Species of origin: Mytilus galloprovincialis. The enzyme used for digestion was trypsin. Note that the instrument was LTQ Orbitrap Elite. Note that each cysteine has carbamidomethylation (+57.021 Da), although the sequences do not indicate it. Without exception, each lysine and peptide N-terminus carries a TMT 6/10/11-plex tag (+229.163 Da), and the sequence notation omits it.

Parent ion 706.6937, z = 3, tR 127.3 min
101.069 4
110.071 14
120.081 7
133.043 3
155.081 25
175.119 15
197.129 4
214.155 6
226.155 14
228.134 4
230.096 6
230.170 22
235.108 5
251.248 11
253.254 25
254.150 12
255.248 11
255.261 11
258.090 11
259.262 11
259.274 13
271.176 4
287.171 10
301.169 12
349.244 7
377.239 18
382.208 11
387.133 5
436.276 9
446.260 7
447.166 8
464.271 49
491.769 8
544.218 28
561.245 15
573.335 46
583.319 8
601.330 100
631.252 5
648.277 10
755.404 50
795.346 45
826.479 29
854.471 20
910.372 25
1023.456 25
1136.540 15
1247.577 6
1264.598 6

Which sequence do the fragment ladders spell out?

Precursor (3+) at m/z 706.6937: neutral mass 2117.059 Da.

y ladder as read from the C-terminus, with water plus a proton (19.018) as the base:
y1 175.119: +156.101 = R
y? 561.245: +386.126 = an unassigned stretch
y? 648.277: +87.032 = S
y? 795.346: +147.069 = F
y? 910.372: +115.026 = D
y? 1023.456: +113.084 = L/I
y? 1136.540: +113.084 = L/I
y? 1264.598: +128.058 = Q
Going from the last y ion to the whole peptide (MH+): 853.47 = an unassigned stretch

b ions: N-terminus first, starting mass one proton (1.007):
b1 377.239: +376.232 = F with the terminal +229.16
b2 464.271: +87.032 = S
b3 601.330: +137.059 = H
b5 755.404: +154.074 = possibly G + P
b6 854.471: +99.067 = V

These steps get as far as FSH{154.074}VQLLDFS{386.126}R, leaving the gaps open. I and L are not distinguished.

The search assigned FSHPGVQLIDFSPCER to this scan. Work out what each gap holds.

- PG: calculated 154.074, observed 154.074
- PC(cam)E: calculated 386.126, observed 386.126
The whole peptide comes to 2117.057 Da, against 2117.059 measured.

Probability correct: 99%
Matched peaks:
- 175.119: y1
- 561.245: y4
- 648.277: y5
- 795.346: y6
- 910.372: y7
- 1023.456: y8
- 1136.540: y9
- 1264.598: y10
- 377.239: b1
- 464.271: b2
- 601.330: b3
- 301.169: b3(2+)
- 755.404: b5
- 854.471: b6
- 491.769: b7(2+)
- 447.166: y3-NH3
- 544.218: y4-NH3
- 631.252: y5-NH3
- 1247.577: y10-NH3
- 446.260: b2-H2O
- 583.319: b3-H2O
- 349.244: a1
- 436.276: a2
- 573.335: a3
- 826.479: a6
- 155.081: int(PG)
- 228.134: int(VQ)
- 230.096: int(PC-CO)
- 235.108: int(FS)
- 254.150: int(PGV)
- 258.090: int(PC)
- 382.208: int(PGVQ)
- 387.133: int(PCE)
- 101.069: immonium Q
- 110.071: immonium H
- 120.081: immonium F
- 133.043: immonium C(cam)
- 230.170: cleaved tag